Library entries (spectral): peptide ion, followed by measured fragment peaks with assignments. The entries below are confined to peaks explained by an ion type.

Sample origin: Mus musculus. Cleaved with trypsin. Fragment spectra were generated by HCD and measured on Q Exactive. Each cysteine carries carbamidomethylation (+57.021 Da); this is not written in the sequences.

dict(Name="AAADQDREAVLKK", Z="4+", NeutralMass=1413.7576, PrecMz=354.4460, masses=[636.8482, 601.3290, 543.8161, 535.3049, 479.7879, 388.2911, 275.2070, 257.1963, 242.1854, 187.0707, 159.0758, 147.1122, 143.0811, 130.0859, 129.1019, 115.0864], heights=[0.10, 0.26, 0.13, 0.07, 0.06, 0.10, 0.17, 0.05, 0.10, 0.07, 0.09, 0.26, 0.28, 0.24, 1.00, 0.68], label=["y11(2+)", "y10(2+)", "y9(2+)", "y9-17(2+)", "y8(2+)", "y3", "y2", "y2-18", "int(LK)", "int(AD)", "int(AD-28)", "y1", "b2", "y1-17", "y1-18", "a2"])
Chance of being right: 0.99

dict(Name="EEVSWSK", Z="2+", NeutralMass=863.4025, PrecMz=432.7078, masses=[606.3227, 507.2550, 489.2441, 420.2228, 340.1494, 274.1174, 259.0915, 246.1228, 241.0809, 234.1439, 231.0968, 216.1334, 187.1069, 159.1121, 159.0910, 147.1122, 130.0858, 129.1018, 102.0549, 84.0810, 84.0446, 72.0812], heights=[0.19, 0.55, 0.04, 0.17, 0.03, 0.11, 0.07, 0.08, 0.18, 0.58, 0.16, 0.11, 0.06, 0.06, 0.20, 0.15, 0.07, 0.17, 0.14, 0.11, 0.36, 1.00], label=["y5", "y4", "y4-18", "y3", "b3-18", "int(SW)", "b2", "int(SW-28)", "b2-18", "y2", "a2", "y2-18", "int(VS)", "int(VS-28)", "immonium W", "y1", "y1-17", "y1-18", "a1", "immonium K-17", "immonium E-18", "immonium V"])
Chance of being right: 0.99

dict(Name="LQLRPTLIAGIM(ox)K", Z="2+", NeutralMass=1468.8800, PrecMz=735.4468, masses=[1176.7385, 1148.7529, 1063.6624, 1006.6323, 935.6049, 822.5204, 703.4477, 535.2913, 511.3333, 471.2931, 464.2527, 400.2555, 294.1476, 242.1498, 230.1496, 147.1124, 130.0862, 129.1022], heights=[0.39, 0.50, 0.68, 0.13, 0.23, 0.13, 1.00, 0.13, 0.14, 0.10, 0.13, 0.14, 0.44, 0.19, 0.40, 0.37, 0.33, 0.79], label=["b11", "a11", "b10", "b9", "b8", "b7", "prec-64(2+)", "y5", "b4", "y5-64", "y4", "y4-64", "y2", "b2", "y2-64", "y1", "y1-17", "y1-18"])
Chance of being right: 0.99